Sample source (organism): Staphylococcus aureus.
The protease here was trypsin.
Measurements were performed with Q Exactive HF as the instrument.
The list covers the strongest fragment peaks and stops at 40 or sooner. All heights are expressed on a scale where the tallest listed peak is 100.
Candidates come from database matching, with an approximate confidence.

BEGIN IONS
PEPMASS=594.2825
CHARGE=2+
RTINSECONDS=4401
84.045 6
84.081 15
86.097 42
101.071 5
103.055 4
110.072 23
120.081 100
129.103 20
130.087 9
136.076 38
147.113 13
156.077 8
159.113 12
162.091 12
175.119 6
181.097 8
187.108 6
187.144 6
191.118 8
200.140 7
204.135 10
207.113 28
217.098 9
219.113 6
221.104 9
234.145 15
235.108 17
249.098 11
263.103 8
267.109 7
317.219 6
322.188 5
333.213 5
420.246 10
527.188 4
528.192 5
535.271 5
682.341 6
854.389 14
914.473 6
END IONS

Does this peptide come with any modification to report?
No reportable modification.

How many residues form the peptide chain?
11 amino acid residues.

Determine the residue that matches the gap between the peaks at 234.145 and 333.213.
The match is valine (V): gap 99.068, residue mass 99.068.

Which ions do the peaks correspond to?
y1 147.113
y2 234.145
y3 333.213
y4 420.246
y5 535.271
y6 682.341
y8 854.389
b2 235.108
y1-18 129.103
y1-17 130.087
b2-18 217.098
a2 207.113
internal SV-28 159.113
internal SV 187.108
internal DF 263.103
imm(K-17) 84.081
imm(F) 120.081

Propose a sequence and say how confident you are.
FSVGDFDSVSK
Conf.: 0.99

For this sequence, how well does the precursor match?
Against the calculated m/z of 594.2826, the error is -0.1 ppm.

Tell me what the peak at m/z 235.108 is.
Ion b2 is the peak at m/z 235.108: the first 2 residues (FS), charge 1+.

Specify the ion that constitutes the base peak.
Peak m/z 120.081 -> imm(F): the immonium ion of phenylalanine.